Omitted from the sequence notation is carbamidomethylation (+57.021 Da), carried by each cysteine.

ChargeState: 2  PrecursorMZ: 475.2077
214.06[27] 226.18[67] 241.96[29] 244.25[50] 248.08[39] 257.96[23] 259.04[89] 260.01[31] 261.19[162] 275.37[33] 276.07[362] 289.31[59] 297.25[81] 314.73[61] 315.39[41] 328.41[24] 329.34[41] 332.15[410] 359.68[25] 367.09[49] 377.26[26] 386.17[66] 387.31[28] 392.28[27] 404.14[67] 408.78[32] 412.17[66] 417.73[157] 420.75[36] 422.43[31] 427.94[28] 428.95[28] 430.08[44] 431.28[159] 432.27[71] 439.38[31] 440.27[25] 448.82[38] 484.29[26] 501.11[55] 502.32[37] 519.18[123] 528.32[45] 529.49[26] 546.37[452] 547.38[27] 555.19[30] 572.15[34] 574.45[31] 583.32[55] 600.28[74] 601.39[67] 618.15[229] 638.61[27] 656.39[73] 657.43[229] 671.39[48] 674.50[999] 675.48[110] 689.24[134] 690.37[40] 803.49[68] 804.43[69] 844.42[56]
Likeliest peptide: DCQDVANK (prob. 0.99)
Calculated monoisotopic mass: 948.3971 Da; Error: +3.9 ppm; Bonds covered: 6 of 7; Precursor neutral mass: 948.401 Da; Stretches of unproven order: N7-K8
Peak identities:
mz,ion
261.19,y2
332.15,y3
431.28,y4
546.37,y5
674.50,y6
417.73,y7^2
276.07,b2
404.14,b3
519.18,b4
618.15,b5
689.24,b6
528.32,y5-18
656.39,y6-18
657.43,y6-17
259.04,b2-17
386.17,b3-18
501.11,b4-18
600.28,b5-18
248.08,a2
547.38,y5 isotope
675.48,y6 isotope
690.37,b6 isotope

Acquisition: Material from Bos taurus was analysed. Sample details: material: brain cortex; health: healthy; treatment: aged (16-24 years). Digested with trypsin. Peptides were fragmented with CID and the spectra were recorded on LTQ Orbitrap. MS2 resolution: low (0.5 m/z tolerance).